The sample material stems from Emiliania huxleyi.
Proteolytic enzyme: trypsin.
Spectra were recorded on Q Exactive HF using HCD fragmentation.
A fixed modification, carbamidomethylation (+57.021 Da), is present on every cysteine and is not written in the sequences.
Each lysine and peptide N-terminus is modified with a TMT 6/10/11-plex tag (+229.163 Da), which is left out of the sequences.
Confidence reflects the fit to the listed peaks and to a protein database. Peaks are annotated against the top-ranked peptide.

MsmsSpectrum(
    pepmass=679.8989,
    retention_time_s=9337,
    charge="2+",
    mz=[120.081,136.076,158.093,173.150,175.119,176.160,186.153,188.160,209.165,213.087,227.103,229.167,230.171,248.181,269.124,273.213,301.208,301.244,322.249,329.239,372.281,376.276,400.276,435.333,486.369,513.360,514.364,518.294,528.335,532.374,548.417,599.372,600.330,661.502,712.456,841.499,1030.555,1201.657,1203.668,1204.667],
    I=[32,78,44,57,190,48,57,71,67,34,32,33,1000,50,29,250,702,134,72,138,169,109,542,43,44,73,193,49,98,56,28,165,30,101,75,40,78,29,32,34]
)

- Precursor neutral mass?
  1357.783 Da, where the mass equals 2 times (m/z − 1.00728).

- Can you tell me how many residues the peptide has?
  Its length is 10 residues.

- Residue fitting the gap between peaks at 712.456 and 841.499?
  Gap 129.043: glutamate (E), residue mass 129.043.

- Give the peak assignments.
  y1+ +R = 175.119 | y4+ +TLE = 518.294 | y9+ = 1030.555 | b1+ +V = 329.239 | b2+ +A = 400.276 | b3+ +Q = 528.335 | b4+ +A = 599.372 | b5+ +L = 712.456 | b6+ +E = 841.499 | y1-NH3+ = 158.093 | a1+ = 301.244 | a2+ = 372.281 | whole tag = 230.171

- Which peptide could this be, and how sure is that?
  - VAQALETLER: 99%

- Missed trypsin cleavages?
  Count: 0.

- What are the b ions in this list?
  b1, b2, b3, b4, b5 and b6.

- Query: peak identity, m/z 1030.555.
  m/z 1030.555 is due to y9+, that is, the last 9 residues (AQALETLER), charge 1+.

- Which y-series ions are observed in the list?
  y1, y4 and y9.